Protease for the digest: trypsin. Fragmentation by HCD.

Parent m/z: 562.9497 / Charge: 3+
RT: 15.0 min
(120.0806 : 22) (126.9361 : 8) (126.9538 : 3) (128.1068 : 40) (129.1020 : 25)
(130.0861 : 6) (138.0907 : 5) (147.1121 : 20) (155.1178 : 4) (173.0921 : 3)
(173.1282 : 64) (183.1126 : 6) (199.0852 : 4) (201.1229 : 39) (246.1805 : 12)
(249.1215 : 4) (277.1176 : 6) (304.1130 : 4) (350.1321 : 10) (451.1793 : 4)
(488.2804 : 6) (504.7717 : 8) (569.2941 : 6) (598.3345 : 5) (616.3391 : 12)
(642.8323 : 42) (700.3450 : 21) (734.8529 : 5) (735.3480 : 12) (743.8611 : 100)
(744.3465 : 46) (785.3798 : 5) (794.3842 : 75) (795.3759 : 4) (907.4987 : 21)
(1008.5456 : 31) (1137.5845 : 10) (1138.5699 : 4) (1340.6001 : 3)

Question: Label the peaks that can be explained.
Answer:
m/z 120.0806: imm F
m/z 129.1020: y1-18
m/z 130.0861: y1-17
m/z 147.1121: y1
m/z 173.1282: a2
m/z 183.1126: b2-18
m/z 201.1229: b2
m/z 246.1805: y2
m/z 249.1215: int FE-28
m/z 277.1176: int FE
m/z 304.1130: int TSD
m/z 350.1321: int SDF
m/z 451.1793: int TSDF
m/z 488.2804: y4
m/z 504.7717: y8^2+
m/z 569.2941: y9^2+
m/z 616.3391: y5
m/z 642.8323: y10^2+
m/z 700.3450: y11^2+
m/z 734.8529: y12-18^2+
m/z 735.3480: y12-17^2+
m/z 743.8611: y12^2+
m/z 785.3798: y13-18^2+
m/z 794.3842: y13^2+
m/z 907.4987: y7
m/z 1008.5456: y8
m/z 1137.5845: y9

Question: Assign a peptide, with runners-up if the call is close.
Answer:
1) VTSDFETYKQNQVK (99%)

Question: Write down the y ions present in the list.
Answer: y1, y2, y4, y5, y7, y8, y9, y10, y11, y12 and y13.

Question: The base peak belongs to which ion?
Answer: The signal at m/z 743.8611 is annotated y12^2+: the last 12 residues (SDFETYKQNQVK), charge 2+.